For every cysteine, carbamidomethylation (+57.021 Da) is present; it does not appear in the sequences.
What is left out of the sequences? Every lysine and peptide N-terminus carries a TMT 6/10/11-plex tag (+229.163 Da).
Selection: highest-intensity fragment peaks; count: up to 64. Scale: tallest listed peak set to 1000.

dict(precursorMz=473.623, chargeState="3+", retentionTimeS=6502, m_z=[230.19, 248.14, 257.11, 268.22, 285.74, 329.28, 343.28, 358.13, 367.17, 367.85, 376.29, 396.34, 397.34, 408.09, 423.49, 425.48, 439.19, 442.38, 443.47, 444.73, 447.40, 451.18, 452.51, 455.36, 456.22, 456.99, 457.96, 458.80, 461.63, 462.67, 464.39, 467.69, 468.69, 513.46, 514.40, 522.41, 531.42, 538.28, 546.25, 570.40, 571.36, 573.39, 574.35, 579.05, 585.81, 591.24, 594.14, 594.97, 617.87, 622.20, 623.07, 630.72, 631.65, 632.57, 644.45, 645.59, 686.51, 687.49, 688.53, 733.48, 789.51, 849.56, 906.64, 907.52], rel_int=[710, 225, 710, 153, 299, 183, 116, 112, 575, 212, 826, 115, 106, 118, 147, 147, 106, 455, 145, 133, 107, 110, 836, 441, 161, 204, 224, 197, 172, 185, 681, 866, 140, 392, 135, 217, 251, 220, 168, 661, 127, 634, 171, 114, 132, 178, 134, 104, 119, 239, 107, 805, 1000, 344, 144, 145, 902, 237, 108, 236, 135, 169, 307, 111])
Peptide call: VPFIYGHK - confident, 99%
Calculated monoisotopic mass: 1417.8488 Da
Share of listed intensity explained: 39%
Cleavages seen: 6 of 7
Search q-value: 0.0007
Organism: Homo sapiens
Measured neutral mass: 1417.847 Da
Residues the ladder does not order: P2-F3
Fragment assignments: {"y(1)": 376.29, "y(2)": 513.46, "y(3)": 570.40, "y(3)(2+)": 285.74, "y(4)": 733.48, "y(4)(2+)": 367.17, "b(1)": 329.28, "b(3)": 573.39, "b(4)": 686.51, "b(5)": 849.56, "b(5)(2+)": 425.48, "b(6)": 906.64, "b(7)(2+)": 522.41, "precursor-18(3+)": 467.69, "y(2) isotope": 514.40, "y(3) isotope": 571.36, "b(3) isotope": 574.35, "b(4) isotope": 687.49, "b(6) isotope": 907.52}

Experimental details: Species sampled: Homo sapiens. The study used BioID2 proximity labeling in intact cells to find proteins that selectively interact with the GTP-bound (active) form of Gαi1. Biotinylated proteins from cells expressing BioID2-tagged Gαi1 constructs, including a constitutively active mutant, were compared by TMT 10-plex quantitative proteomics. All conditions are multiplexed in one pooled, fractionated sample. The peptides result from digestion with trypsin. Measured on Orbitrap Fusion (CID). Expect fragment mass errors of up to 0.5 m/z.